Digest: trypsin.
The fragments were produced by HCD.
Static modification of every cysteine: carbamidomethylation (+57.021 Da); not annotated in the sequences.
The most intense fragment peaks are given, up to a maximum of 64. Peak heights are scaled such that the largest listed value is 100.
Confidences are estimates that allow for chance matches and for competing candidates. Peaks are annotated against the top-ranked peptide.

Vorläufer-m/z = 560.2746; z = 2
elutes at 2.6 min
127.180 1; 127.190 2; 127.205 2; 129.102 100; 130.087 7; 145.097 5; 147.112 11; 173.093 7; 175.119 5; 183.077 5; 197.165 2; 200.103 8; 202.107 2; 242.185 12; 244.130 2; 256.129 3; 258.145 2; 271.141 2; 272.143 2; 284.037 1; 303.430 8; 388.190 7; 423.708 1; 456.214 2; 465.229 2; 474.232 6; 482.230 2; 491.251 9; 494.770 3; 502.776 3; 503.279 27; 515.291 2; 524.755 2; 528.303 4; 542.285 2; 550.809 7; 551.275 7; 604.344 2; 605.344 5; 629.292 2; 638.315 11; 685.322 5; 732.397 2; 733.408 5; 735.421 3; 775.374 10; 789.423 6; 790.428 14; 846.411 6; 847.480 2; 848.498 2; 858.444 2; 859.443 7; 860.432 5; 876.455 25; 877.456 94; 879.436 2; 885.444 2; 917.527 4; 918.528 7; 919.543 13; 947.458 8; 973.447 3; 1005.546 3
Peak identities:
147.112 → y1 +K
491.251 → y4 +NTE
638.315 → y5 +F
775.374 → y6 +H
388.190 → y6++
846.411 → y7 +A
423.708 → y7++
947.458 → y8 +T
474.232 → y8++
524.755 → y9++ +T
173.093 → b2 +AT
482.230 → b5 +TAH
973.447 → b9
129.102 → y1-H2O
130.087 → y1-NH3
258.145 → y2-H2O
465.229 → y8-H2O++
256.129 → b3-H2O
145.097 → a2
551.275 → precursor-H2O++
Top candidate: ATTAHFNTEK
Chance of being right: 99%
Modified residues: none
Precursor mass error: -0.9 ppm
Intensity explained: 40%
Cleavages seen: 7 of 9